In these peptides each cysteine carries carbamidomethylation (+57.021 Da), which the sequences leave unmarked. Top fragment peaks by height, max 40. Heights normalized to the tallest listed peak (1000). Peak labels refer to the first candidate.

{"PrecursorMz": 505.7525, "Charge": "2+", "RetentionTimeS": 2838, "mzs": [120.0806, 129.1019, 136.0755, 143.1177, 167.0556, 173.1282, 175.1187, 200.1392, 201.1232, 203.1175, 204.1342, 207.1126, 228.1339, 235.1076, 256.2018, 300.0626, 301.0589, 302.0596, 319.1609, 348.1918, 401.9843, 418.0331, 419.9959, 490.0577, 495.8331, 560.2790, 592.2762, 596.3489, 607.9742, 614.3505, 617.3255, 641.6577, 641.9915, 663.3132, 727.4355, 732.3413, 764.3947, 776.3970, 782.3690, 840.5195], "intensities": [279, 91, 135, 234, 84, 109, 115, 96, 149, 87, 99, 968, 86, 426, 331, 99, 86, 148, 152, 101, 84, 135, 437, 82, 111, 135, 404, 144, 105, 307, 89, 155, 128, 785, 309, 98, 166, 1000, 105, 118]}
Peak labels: 776.40 is y7 | 207.11 is a2 | 663.31 is y6 | 235.11 is b2 | 592.28 is y5 | 120.08 is F immonium | 319.16 is y3 | 348.19 is b3 | 204.13 is y2 | 129.10 is y1-H2O
Rank 1: SFLACLDGK (99%)
Modifications: only the fixed ones | Monoisotopic mass: 1009.4903 Da | Precursor mass error: +0.2 ppm | Matched intensity: 49% | Backbone bonds with an ion: 5 of 8 | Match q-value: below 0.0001 | Source protein: A-kinase anchor protein 17A (AKAP17A, Q02040) | Location: 91-99 | Organism: Homo sapiens | Observed mass: 1009.490 Da | Residues whose order the peaks leave open: S1-F2, C5-L6, G8-K9

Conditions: Biological source: Homo sapiens. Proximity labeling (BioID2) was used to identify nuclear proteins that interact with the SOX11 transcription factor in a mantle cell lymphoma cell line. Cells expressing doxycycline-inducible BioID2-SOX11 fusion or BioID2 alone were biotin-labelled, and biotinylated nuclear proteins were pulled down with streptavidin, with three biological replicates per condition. The sample: strain: JVM2; material: nuclear protein extract; genotype: BioID2 only (control); treatment: doxycycline 0.1 ug/mL and biotin 50 uM; time: 24 h; extract: streptavidin pull-down of biotinylated proteins. The sample was digested using trypsin. Fragment spectra were generated by HCD and measured on Orbitrap Fusion Lumos.